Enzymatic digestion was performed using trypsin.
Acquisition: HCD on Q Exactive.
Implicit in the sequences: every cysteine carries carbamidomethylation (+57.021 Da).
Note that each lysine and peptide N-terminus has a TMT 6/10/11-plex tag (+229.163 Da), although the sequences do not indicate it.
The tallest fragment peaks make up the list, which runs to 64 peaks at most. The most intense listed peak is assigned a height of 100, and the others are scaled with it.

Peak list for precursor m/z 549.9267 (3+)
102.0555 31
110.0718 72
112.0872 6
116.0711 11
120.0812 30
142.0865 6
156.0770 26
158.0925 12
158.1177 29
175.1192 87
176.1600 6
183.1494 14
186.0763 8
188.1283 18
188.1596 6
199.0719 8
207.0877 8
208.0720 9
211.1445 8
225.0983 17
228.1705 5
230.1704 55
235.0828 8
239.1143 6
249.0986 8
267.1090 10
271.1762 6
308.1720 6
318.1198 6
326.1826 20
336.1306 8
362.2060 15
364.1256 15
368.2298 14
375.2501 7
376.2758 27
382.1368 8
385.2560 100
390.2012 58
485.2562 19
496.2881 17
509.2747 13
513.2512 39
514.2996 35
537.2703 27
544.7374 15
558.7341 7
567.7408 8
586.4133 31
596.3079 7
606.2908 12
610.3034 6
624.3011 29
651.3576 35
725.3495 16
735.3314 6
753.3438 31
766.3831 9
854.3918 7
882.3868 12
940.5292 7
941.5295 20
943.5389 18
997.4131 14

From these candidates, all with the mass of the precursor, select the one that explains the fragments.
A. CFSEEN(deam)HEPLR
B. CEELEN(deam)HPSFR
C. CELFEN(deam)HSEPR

Answer: A
The matched b and y ions number 13 for A, 2 for B and 2 for C.

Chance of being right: 99%
Peak identities: 102.06 is imm. E, 110.07 is imm. H, 112.09 is imm. R-NH3, 120.08 is imm. F, 158.09 is y1-NH3, 175.12 is y1, 183.15 is internal-PL-CO, 211.14 is internal-PL, 230.17 is intact tag, 239.11 is internal-HE-CO, 249.10 is internal-HE-H2O, 267.11 is internal-HE, 271.18 is y2-NH3, 326.18 is y5^2, 362.21 is a1, 364.13 is internal-EN(deam)H-H2O, 368.23 is y3-NH3, 382.14 is internal-EN(deam)H, 385.26 is y3, 390.20 is b1, 496.29 is y4-H2O, 509.27 is a2, 514.30 is y4, 537.27 is b2, 558.73 is b7-H2O^2, 567.74 is b7^2, 596.31 is a3, 606.29 is b3-H2O, 624.30 is b3, 651.36 is y5, 725.35 is a4, 735.33 is b4-H2O, 753.34 is b4, 766.38 is y6, 854.39 is a5, 882.39 is b5, 997.41 is b6